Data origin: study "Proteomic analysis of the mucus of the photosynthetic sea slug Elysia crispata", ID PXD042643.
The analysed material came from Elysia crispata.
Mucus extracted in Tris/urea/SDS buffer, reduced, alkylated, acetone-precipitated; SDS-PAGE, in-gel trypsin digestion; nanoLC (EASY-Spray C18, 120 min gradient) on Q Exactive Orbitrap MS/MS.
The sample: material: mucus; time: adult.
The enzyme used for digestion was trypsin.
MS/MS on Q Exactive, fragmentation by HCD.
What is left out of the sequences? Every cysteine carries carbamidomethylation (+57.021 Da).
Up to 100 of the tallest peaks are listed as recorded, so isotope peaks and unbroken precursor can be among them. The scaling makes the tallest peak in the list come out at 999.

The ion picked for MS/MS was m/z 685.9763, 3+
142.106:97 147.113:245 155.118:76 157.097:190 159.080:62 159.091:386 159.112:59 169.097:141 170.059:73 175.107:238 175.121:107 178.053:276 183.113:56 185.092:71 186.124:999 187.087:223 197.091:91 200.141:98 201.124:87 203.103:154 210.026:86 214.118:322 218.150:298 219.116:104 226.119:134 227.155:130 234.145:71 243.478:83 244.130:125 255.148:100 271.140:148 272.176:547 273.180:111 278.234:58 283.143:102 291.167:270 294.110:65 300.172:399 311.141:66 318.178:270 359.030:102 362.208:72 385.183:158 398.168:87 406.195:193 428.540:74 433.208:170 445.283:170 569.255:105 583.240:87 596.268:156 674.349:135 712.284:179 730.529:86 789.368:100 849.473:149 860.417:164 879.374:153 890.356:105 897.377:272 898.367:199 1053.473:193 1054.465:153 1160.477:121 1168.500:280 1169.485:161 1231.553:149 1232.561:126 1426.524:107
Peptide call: IWIDCHGENAADNDNIAK (90%)
Modifications: only the fixed ones
Theoretical neutral mass: 2054.9116 Da
Mass error: -2.2 ppm
Matched intensity: 26%
Cleavages seen: 8 of 17
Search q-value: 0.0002
Protein match: Uncharacterized protein (RRG08_044874, A0AAE0XEC2)
Organism: Elysia crispata
Measured neutral mass: 2054.907 Da
Residues whose order the peaks leave open: I1-W2, I3-H6, G7-A10, N13-D14, N15-I16
Interpreted peaks: y1 = 147.113, y2 = 218.150, y4 = 445.283, y6 = 674.349, y7 = 789.368, y8 = 860.417, y12 = 1231.553, b2 = 300.172, y2-H2O = 200.141, y2-NH3 = 201.124, a2 = 272.176, immonium W = 159.091, a2 isotope = 273.180, y12 isotope = 1232.561